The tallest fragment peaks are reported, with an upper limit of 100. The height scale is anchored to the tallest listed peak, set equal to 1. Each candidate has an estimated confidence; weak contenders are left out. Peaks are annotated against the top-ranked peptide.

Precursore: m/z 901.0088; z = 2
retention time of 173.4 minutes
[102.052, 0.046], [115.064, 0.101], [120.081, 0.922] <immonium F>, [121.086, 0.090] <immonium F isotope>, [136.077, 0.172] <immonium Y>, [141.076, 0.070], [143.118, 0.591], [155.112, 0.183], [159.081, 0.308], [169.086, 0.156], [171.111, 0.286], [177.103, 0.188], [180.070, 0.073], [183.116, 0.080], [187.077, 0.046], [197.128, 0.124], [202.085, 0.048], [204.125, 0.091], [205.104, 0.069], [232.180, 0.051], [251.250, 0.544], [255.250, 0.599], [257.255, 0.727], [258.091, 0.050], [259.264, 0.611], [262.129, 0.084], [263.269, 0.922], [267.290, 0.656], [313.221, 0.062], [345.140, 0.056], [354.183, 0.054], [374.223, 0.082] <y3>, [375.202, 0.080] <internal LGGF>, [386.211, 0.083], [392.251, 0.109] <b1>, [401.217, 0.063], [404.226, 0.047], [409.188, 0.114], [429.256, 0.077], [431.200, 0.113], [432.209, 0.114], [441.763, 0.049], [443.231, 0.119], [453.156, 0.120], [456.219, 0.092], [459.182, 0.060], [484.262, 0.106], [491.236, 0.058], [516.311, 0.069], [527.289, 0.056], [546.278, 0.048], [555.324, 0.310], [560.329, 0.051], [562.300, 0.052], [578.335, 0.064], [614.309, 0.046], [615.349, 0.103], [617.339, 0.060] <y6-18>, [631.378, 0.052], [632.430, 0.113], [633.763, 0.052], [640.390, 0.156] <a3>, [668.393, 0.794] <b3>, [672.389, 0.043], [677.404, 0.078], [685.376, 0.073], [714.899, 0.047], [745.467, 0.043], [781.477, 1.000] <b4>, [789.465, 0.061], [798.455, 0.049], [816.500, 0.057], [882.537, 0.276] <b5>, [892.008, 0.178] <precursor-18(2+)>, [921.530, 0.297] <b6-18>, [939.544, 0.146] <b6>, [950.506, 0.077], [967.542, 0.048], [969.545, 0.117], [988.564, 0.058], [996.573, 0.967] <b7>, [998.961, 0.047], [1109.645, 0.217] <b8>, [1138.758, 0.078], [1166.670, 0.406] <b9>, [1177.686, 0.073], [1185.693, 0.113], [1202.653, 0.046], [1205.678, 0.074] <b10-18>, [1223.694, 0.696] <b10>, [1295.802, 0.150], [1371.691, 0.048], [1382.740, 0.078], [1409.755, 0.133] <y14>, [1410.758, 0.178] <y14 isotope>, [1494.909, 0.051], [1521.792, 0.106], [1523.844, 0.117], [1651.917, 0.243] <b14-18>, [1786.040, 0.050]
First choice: [+304.2071]-SYIITGGLGGFGLEL 0.99
PTMs: a TMTpro tag on the N-terminus
Monoisotopic mass: 1799.9994 Da
Mass error: +2.0 ppm
Matched intensity: 40%
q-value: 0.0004
Precursor neutral mass: 1800.003 Da
Termini: one end was not made by the enzyme
Residues whose order the peaks leave open: Y2-I3, F11-G12, L13-L15

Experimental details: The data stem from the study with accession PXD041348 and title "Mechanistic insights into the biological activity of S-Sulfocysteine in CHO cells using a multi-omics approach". Sample: Cricetulus griseus. Sample details: run type: fraction series; strain: CHO-K1 GS; material: cells; extract: tryptic peptides, high pH reversed-phase fraction; fraction: fraction 3. The sample was digested using trypsin. Analysis was carried out on timsTOF Pro.